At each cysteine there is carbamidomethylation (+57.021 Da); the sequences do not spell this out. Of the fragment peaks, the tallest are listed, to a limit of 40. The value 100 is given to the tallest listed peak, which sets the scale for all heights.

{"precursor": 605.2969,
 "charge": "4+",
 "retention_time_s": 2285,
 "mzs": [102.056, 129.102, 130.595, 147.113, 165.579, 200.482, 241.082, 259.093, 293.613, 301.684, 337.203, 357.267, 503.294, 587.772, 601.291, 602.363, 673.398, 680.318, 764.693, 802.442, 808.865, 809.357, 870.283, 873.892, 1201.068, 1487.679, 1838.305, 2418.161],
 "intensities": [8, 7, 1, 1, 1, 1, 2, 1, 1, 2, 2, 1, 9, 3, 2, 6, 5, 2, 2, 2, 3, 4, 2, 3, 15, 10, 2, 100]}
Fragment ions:
* 147.113 = y1 +K
* 503.294 = y4 +ARE
* 602.363 = y5 +V
* 301.684 = y5^2
* 673.398 = y6 +A
* 337.203 = y6^2
* 802.442 = y7 +E
* 1487.679 = b12
* 808.865 = b13^2 +E
* 129.102 = y1-18
* 2418.161 = precursor
* 102.056 = imm(E)
* 809.357 = b13^2 isotope
Peptide call: KAKQEEKEEEEEEEAVAREK - 90%
Chemical formula: C99H164N28O42
Calculated monoisotopic mass: 2417.1558 Da
Error: +1.1 ppm
Bonds covered: 6 of 19
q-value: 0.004
Source protein: Chromogranin-A (Chga, P26339)
Position in protein: 232-251
Order taken from the database: K1-E12, A17-E19

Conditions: Sample source (organism): Mus musculus. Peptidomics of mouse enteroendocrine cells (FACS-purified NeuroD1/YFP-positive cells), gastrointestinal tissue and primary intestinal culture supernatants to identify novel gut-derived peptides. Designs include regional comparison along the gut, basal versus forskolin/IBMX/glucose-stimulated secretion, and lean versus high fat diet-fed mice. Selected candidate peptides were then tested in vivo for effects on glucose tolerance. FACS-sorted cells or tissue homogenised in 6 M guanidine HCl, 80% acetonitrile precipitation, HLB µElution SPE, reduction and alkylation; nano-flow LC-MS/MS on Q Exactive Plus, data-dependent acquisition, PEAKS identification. The experiment did not involve protease digestion of the sample.